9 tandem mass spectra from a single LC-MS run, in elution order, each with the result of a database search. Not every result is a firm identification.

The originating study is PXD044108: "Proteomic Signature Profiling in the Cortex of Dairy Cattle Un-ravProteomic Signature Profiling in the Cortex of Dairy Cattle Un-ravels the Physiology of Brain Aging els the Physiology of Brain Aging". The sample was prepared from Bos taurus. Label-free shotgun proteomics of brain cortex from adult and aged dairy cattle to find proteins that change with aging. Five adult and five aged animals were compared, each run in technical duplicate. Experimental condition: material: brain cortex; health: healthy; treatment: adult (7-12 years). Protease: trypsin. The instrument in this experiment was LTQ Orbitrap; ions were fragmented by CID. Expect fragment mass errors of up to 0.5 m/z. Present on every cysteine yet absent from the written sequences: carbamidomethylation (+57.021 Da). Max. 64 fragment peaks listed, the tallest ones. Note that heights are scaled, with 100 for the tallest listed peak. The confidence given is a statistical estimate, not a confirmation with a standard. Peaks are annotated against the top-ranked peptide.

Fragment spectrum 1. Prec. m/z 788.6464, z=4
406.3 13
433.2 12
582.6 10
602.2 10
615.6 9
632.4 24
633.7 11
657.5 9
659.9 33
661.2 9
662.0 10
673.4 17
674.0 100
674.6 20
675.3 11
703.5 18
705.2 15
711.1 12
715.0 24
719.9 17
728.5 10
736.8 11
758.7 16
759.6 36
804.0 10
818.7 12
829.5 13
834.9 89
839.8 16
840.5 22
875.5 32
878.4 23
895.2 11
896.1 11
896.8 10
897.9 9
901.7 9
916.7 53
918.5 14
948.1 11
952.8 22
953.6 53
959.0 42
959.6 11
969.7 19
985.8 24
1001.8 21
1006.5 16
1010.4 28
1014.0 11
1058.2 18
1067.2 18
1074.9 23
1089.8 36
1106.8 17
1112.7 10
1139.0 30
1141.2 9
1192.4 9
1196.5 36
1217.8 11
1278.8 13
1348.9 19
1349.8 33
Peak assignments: y7 at 673.4, y16^2+ at 804.0, y17^2+ +A at 839.8, y18^2+ +N at 896.8, y19^2+ +L at 952.8, y20^2+ +D at 1010.4, y20^3+ at 674.0, y21^2+ +L at 1067.2, y23^2+ +GS at 1139.0, y24^2+ +D at 1196.5, b5 at 632.4, b7 +QD at 875.5, y15-H2O^2+ or y23^3+ at 759.6, y27^3+ or b17^2+ at 916.7
Proposed peptide: IYQNIQDGSLDLNAAESGVQHKPSAPQ(+0.98)GGR (prob. 50%); alternatively IYQNIQDGSLDLNAAESGVQ(+0.98)HKPSAPQGGR (prob. 25%); alternatively IYQNIQDGSLDLN(+0.98)AAESGVQHKPSAPQGGR (prob. 10%)
The doubt is over which residue is modified.
Organism: Bos taurus

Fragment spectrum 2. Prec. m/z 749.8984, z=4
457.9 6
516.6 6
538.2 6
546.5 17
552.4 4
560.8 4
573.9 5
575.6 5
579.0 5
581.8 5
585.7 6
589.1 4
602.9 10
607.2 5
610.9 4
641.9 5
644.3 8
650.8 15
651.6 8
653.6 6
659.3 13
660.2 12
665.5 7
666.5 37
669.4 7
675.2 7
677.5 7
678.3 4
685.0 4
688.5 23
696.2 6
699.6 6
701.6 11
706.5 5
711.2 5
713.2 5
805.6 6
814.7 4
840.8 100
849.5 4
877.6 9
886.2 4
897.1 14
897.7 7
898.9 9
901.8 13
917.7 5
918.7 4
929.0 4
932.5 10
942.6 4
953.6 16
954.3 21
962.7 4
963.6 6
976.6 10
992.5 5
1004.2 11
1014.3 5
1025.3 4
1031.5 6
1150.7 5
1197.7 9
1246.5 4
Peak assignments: y17^2+ at 840.8, y18^2+ +L at 897.1, y19^2+ +I at 953.6, b10 at 992.5, b11^2+ +V at 546.5, b12^2+ +I at 602.9, b13^2+ +L at 659.3
Proposed peptide: HIADLAGNAEVILPVPAFNVIN(+0.98)GGSHAGNK (prob. 25%); alternatively HIADLAGNAEVILPVPAFN(+0.98)VINGGSHAGNK (prob. 20%); alternatively HIADLAGNAEVILPVPAFNVINGGSHAGN(+0.98)K (prob. 10%)
The doubt is over which residue is modified.

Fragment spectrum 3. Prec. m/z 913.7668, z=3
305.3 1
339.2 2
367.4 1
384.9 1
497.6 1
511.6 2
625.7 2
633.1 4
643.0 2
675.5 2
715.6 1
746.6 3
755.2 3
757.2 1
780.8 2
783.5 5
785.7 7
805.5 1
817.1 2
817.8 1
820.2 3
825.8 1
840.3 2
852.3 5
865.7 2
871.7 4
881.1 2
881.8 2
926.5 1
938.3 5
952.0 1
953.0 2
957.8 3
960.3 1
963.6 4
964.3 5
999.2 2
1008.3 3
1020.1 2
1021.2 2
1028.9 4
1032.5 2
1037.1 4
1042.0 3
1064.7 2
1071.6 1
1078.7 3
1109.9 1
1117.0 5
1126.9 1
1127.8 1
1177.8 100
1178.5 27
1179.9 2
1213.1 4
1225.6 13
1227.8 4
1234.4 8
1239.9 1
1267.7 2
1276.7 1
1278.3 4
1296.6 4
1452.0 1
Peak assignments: y7 at 820.2, y16^2+ at 957.8, y17^2+ +T at 1008.3, y21^2+ at 1227.8, y22^2+ +T at 1278.3, b22^2+ at 1234.4, b22-H2O^2+ at 1225.6
Proposed peptide: ALTVPELTQQMFDAKN(+0.98)MMAACDPR (prob. 45%); alternatively ALTVPELTQ(+0.98)QMFDAKNMMAACDPR (prob. 15%); alternatively ALTVPELTQQ(+0.98)MFDAKNMMAACDPR (prob. 15%); alternatively ALTVPELTQQMFDAKNMMAACDPR with an M+1 precursor (prob. 5%)

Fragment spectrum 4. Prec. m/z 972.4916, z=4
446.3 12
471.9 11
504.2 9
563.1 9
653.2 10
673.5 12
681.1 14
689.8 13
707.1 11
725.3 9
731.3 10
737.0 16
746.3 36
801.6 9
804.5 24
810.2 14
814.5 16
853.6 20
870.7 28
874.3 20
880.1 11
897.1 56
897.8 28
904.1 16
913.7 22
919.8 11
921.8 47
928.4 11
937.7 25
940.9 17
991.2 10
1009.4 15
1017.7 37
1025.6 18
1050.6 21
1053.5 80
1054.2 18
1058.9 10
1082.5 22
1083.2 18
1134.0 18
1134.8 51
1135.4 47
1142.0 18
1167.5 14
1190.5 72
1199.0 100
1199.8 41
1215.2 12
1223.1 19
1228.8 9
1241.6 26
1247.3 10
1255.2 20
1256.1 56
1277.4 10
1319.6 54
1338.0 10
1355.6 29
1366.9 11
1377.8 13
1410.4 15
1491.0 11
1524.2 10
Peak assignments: y8 at 814.5, y9^2+ +K at 471.9, y16^2+ at 853.6, y17^2+ +S at 897.1, y19^2+ +QI at 1017.7, y20^2+ +A at 1053.5, y21^2+ +Y at 1134.8, y22^2+ +Q at 1199.0, y23^2+ +I at 1255.2, y24^2+ +Q(+0.98) at 1319.6, y25^2+ +A at 1355.6, y25^3+ at 904.1, b9 at 1050.6, b12^2+ +QAQ(+0.98) at 689.8, b13^2+ +I at 746.3
Proposed peptide: VHEEEIAELQAQ(+0.98)IQYAQISVEM(+15.99)DVSSKPDLSAALK (prob. 35%); alternatively VHEEEIAELQAQIQYAQISVEM(+15.99)DVSSKPDLSAALK with an M+1 precursor (prob. 20%); alternatively VHEEEIAELQ(+0.98)AQIQYAQISVEM(+15.99)DVSSKPDLSAALK (prob. 15%); alternatively VHEEEIAELQAQIQYAQ(+0.98)ISVEM(+15.99)DVSSKPDLSAALK (prob. 10%)
Organism: Bos taurus

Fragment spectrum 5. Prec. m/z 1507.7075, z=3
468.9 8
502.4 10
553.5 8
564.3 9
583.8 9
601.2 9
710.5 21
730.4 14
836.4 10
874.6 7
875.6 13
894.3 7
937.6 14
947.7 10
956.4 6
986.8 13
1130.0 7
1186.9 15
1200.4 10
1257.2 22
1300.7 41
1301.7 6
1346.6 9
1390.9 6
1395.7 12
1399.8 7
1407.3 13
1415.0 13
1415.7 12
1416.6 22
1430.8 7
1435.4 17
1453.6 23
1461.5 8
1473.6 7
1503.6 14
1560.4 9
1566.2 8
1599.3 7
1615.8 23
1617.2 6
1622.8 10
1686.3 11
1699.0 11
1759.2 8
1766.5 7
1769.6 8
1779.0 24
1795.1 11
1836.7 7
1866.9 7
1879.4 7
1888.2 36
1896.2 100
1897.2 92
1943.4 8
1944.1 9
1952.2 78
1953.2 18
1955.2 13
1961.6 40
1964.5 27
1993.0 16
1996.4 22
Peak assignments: y5 at 710.5, y7 +LY at 986.8, y9 +EA at 1186.9, y10 +N at 1300.7, y11 +D at 1415.7, y13 +SI at 1615.8, y14 +Y at 1779.0, y24^2+ at 1473.6, y26^2+ +SV at 1566.2, y27^2+ +L at 1622.8, y30^2+ +N(+0.98)AT at 1766.5, y32^2+ +PY at 1896.2, b5 at 502.4, b7 +VE at 730.4, b10^2+ +PYN(+0.98) at 553.5, b13 +ATL at 1390.9, b18 at 1955.2, b23^2+ at 1257.2, y33-H2O^2+ at 1952.2, y10 M+1 at 1301.7
Proposed peptide: VSDTVVEPYN(+0.98)ATLSVHQLVENTDETYSIDNEALYDICFR (prob. 70%); alternatively VSDTVVEPYNATLSVHQLVEN(+0.98)TDETYSIDNEALYDICFR (prob. 5%); alternatively VSDTVVEPYNATLSVHQ(+0.98)LVENTDETYSIDNEALYDICFR (prob. 5%)
The doubt is over which residue is modified.

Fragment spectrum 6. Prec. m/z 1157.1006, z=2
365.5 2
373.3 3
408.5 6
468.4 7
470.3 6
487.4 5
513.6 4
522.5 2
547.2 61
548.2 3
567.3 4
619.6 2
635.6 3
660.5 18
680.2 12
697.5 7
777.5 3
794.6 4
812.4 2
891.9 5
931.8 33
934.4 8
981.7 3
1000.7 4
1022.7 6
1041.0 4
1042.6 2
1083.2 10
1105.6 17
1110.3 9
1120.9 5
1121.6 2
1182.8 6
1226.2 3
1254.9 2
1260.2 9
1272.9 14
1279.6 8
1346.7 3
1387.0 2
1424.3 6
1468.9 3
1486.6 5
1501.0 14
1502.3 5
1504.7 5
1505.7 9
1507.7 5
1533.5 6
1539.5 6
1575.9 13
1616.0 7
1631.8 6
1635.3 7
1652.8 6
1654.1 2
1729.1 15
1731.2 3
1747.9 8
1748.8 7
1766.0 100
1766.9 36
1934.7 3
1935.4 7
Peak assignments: y5 at 547.2, y6 +L at 660.5, y9 +SAL at 931.8, y12 +DPE at 1272.9, y14 +DL at 1501.0, y15 +D at 1616.0, y16 +L at 1729.1, b6 at 697.5, b7 +D at 812.4, b13 at 1468.9, b15 +AL at 1652.8, b16 +L at 1766.0, y10-H2O at 1042.6, y12-H2O at 1254.9, b4-NH3 at 468.4, b5-NH3 at 567.3, b6-NH3 at 680.2, b7-H2O at 794.6, b9-H2O at 1022.7, b16-H2O at 1747.9, y5 M+1 at 548.2, b16-H2O M+1 at 1748.8, b16 M+1 at 1766.9
Proposed peptide: QLENVLDDLDPESALLPAGFR with an M+1 precursor (prob. 90%)
Modified residues: none
Bonds covered: 8 of 20
Organism: Bos taurus
Residues whose order the peaks leave open: Q1-V5, D8-L9, D10-E12, A14-L15, P17-R21

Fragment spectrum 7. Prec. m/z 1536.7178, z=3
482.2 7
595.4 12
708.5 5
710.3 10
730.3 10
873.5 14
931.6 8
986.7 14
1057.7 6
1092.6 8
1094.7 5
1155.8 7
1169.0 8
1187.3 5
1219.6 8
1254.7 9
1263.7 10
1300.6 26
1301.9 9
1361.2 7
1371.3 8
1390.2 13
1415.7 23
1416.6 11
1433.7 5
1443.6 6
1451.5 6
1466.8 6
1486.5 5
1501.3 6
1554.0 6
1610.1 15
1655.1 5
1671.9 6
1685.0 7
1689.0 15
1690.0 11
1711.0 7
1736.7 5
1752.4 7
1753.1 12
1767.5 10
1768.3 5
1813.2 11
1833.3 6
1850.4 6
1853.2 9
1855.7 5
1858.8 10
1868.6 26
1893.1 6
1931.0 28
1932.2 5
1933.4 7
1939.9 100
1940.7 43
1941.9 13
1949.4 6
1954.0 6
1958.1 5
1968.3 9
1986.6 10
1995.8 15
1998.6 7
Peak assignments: y3 +CFR at 482.2, y4 +I at 595.4, y5 +D at 710.3, y6 +Y at 873.5, y7 +L at 986.7, y8 +A at 1057.7, y10 +NE at 1300.6, y11 +D at 1415.7, y11^2+ at 708.5, y13 +CI at 1689.0, y26^2+ at 1610.1, y29^2+ +ATL at 1752.4, y32^2+ +PYN at 1939.9, b7 at 730.3, b18 at 1968.3, b21^2+ +VEN at 1155.8, b23^2+ +TD at 1263.7, b34^2+ at 1949.4, y13-NH3 at 1671.9, b23-H2O^2+ at 1254.7, b26-H2O^2+ at 1451.5, y11 M+1 at 1416.6, y13 M+1 at 1690.0
Proposed peptide: VSDTVVEPYNATLSIHQLVENTDETYCIDNEALYDICFR with an M+1 precursor (prob. 25%); alternatively VSDTVVEPYNATLSIHQLVEN(+0.98)TDETYCIDNEALYDICFR (prob. 20%); alternatively VSDTVVEPYN(+0.98)ATLSIHQLVENTDETYCIDNEALYDICFR (prob. 15%); alternatively VSDTVVEPYNATLSIHQ(+0.98)LVENTDETYCIDNEALYDICFR (prob. 10%)

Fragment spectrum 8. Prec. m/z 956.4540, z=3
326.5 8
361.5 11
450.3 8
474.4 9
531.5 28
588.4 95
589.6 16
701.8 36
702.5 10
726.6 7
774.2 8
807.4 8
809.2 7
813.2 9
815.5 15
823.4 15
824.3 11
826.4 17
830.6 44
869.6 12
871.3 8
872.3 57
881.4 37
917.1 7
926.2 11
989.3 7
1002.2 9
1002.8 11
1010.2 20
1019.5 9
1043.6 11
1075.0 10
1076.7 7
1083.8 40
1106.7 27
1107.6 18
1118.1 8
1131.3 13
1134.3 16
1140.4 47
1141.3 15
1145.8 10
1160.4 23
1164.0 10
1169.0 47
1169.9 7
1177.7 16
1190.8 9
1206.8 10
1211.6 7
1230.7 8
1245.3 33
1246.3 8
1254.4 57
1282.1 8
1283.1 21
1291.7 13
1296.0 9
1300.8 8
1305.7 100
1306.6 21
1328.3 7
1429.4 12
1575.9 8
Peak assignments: y4 at 474.4, y5 +G at 531.5, y6 +G at 588.4, y8 +EL at 830.6, y10 +YL at 1106.7, y11 +A at 1177.7, y12 +N at 1291.7, y23^2+ at 1305.7, b11 at 1300.8, b15^2+ at 881.4, b17^2+ +YL at 1019.5, b18^2+ +E at 1083.8, b19^2+ +L at 1140.4, b20^2+ +G at 1169.0, b22^2+ +GL at 1254.4, b23^2+ +G at 1283.1, y20-H2O^2+ at 1134.3, b4-H2O at 450.3, b7-H2O at 823.4, b10-H2O at 1211.6, b22-H2O^2+ at 1245.3, y6 M+1 at 589.6, y10 M+1 at 1107.6
Proposed peptide: EQPLDEEMKEAFQ(+0.98)NAYLELGGLGER (prob. 80%); alternatively EQPLDEEMKEAFQN(+0.98)AYLELGGLGER (prob. 15%)
The doubt is over which residue is modified.
Organism: Bos taurus

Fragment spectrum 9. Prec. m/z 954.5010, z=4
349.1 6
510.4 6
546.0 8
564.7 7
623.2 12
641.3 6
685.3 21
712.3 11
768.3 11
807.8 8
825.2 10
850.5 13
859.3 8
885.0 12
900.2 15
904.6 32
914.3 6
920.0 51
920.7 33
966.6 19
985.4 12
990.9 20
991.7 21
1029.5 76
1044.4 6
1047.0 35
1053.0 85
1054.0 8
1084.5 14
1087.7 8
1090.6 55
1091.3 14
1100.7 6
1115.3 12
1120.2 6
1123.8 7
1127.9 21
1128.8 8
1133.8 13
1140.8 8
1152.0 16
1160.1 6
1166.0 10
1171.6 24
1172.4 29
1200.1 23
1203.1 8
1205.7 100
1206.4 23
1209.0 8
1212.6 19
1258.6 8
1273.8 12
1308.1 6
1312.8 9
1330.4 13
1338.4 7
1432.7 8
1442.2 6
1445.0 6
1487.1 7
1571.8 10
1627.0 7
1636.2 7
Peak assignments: y9 at 991.7, y10^2+ +H at 564.7, y12^2+ +LQ at 685.3, y19^2+ at 1087.7, y20^3+ +K at 768.3, y21^2+ +D at 1209.0, y22^2+ +E at 1273.8, y23^2+ +L at 1330.4, y26^2+ +VDV at 1487.1, y27^3+ +L at 1029.5, y28^3+ +A at 1053.0, y29^3+ +L at 1090.6, y30^3+ +E at 1133.8, y31^3+ +D at 1172.4, y32^3+ +T at 1205.7, b20^2+ at 1100.7, b21^2+ +M at 1166.0, b6-H2O at 641.3, b7-H2O at 712.3, b26-NH3^2+ or b26-H2O^2+ at 1432.7
Proposed peptide: SLTDELALVDVLEDKLKGEMMDLQHGSLFLQ(+0.98)TPK (prob. 50%); alternatively SLTDELALVDVLEDKLKGEMMDLQHGSLFLQTPK with an M+1 precursor (prob. 30%); alternatively SLTDELALVDVLEDKLKGEMMDLQ(+0.98)HGSLFLQTPK (prob. 10%)
Organism: Bos taurus